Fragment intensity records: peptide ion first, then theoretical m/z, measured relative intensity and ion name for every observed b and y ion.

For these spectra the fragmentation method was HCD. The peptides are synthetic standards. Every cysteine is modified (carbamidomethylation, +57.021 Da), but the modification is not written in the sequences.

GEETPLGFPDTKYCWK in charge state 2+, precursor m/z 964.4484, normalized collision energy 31
147.113/7 y1
187.071/51 b2
316.114/22 b3
333.192/16 y2
417.162/16 b4
493.223/23 y3
514.214/4 b5
549.258/11 y8^2
622.792/2 y9^2
627.298/9 b6
651.303/6 y10^2
656.286/27 y4
684.320/6 b7
707.845/4 y11^2
756.371/35 y12^2
784.381/9 y5
806.895/6 y13^2
831.388/6 b8
885.429/26 y6
1000.456/7 y7
1097.508/100 y8
1244.577/15 y9
1301.598/33 y10
1414.682/8 y11
1435.674/1 b13
1511.735/35 y12
1595.705/1 b14
1612.783/2 y13

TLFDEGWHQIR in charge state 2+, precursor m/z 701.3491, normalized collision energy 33
175.119/34 y1
215.139/77 b2
288.203/23 y2
362.207/5 b3
370.204/2 y5^2
398.714/10 y6^2
416.262/35 y3
463.236/17 y7^2
477.234/7 b4
520.749/20 y8^2
553.320/62 y4
594.283/80 y9^2
606.277/1 b5
650.825/11 y10^2
663.298/2 b6
739.400/24 y5
796.421/71 y6
849.378/2 b7
925.464/50 y7
986.437/4 b8
1040.491/73 y8
1114.495/4 b9
1187.559/100 y9
1227.579/2 b10
1300.643/2 y10

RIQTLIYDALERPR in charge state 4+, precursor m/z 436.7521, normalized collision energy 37
175.119/19 y1
199.629/5 b3^2
214.640/11 y3^2
270.192/30 b2
272.172/24 y2
279.161/2 y4^2
335.703/7 y5^2
371.222/100 y6^2
398.251/39 b3
428.273/11 y3
428.735/37 y7^2
499.299/87 b4
510.267/90 y8^2
557.315/9 y4
566.809/67 y9^2
612.383/42 b5
623.351/7 y10^2
670.399/5 y5
741.437/9 y6
856.464/10 y7
1019.527/6 y8

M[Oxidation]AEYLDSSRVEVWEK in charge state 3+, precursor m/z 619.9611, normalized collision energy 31
147.113/55 y1
219.080/59 b2
276.155/23 y2
348.122/36 b3
462.235/25 y3
511.186/3 b4
516.777/3 y8^2
560.293/58 y9^2
561.303/21 y4
617.807/72 y10^2
649.290/5 b11^2
674.349/66 y11^2
690.346/5 y5
755.880/100 y12^2
789.414/5 y6
820.402/84 y13^2
855.920/37 y14^2
1119.579/4 y9
1234.606/6 y10

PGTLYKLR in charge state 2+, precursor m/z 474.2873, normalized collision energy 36
155.081/35 b2
175.119/37 y1
256.129/29 b3
288.203/16 y2
290.184/2 y4^2
346.726/3 y5^2
369.213/3 b4
397.250/4 y6^2
416.298/23 y3
425.761/5 y7^2
579.361/68 y4
692.445/37 y5
793.493/30 y6
850.515/100 y7

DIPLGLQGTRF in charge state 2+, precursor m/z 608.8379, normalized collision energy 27
229.118/3 b2
326.171/2 b3
480.257/4 y4
494.782/100 y9^2
608.315/5 y5
721.399/2 y6
778.421/10 y7
891.505/3 y8
988.557/10 y9

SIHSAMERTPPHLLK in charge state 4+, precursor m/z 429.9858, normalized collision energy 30
147.113/51 y1
187.144/3 y3^2
201.123/15 b2
260.197/41 y2
338.182/18 b3
352.726/3 y6^2
373.281/33 y3
425.214/9 b4
431.576/3 y11^3
448.887/18 b12^3
456.721/4 b8^2
460.587/11 y12^3
481.301/4 y8^2
506.273/100 y13^3
507.245/40 b9^2
510.340/14 y4
545.822/9 y9^2
555.772/5 b10^2
604.298/3 b11^2
607.393/11 y5
611.342/29 y10^2
646.861/26 y11^2
672.828/13 b12^2
690.377/35 y12^2
704.445/3 y6

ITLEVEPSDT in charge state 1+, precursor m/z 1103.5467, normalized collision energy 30
120.066/1 y1
215.139/24 b2
235.092/5 y2
322.124/6 y3
328.223/3 b3
419.177/100 y4
457.266/38 b4
548.220/10 y5
556.334/16 b5
685.377/9 b6

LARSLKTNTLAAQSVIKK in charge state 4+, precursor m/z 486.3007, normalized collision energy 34
147.113/48 y1
185.128/11 b2
194.650/3 y3^2
244.184/4 y4^2
271.176/1 b5^2
275.208/73 y2
282.180/2 y8^3
287.700/15 y5^2
335.224/2 b6^2
341.230/10 b3
351.729/5 y6^2
385.748/14 b7^2
387.248/8 y7^2
388.292/70 y3
390.572/2 b11^3
414.251/8 b12^3
422.766/9 y8^2
428.262/10 b4
442.769/15 b8^2
485.947/9 b14^3
487.360/33 y4
493.293/68 b9^2
529.832/9 y10^2
541.346/58 b5
549.835/36 b10^2
574.392/100 y5
585.354/53 b11^2
586.854/6 y11^2
599.363/6 b17^3
620.872/38 b12^2
637.377/2 y12^2
669.441/30 b6
684.902/14 b13^2
702.451/17 y6
728.418/7 b14^2
770.488/7 b7
773.488/17 y7
844.525/17 y8
884.531/5 b8
957.609/3 y9
985.579/4 b9

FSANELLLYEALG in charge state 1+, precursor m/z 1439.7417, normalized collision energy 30
235.108/18 b2
420.188/27 b4
549.230/74 b5
662.314/100 b6
775.398/100 b7
888.483/66 b8
1051.546/18 b9
1180.589/20 b10
1251.626/18 b11

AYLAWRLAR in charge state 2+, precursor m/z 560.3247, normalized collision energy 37
175.119/78 y1
235.108/100 b2
246.156/8 y2
348.192/31 b3
351.214/6 y5^2
359.240/19 y3
386.732/12 y6^2
419.229/7 b4
443.275/20 y7^2
515.341/4 y4
524.806/18 y8^2
605.308/6 b5
701.421/8 y5
761.409/16 b6
772.458/18 y6
874.493/12 b7
885.542/11 y7
945.531/19 b8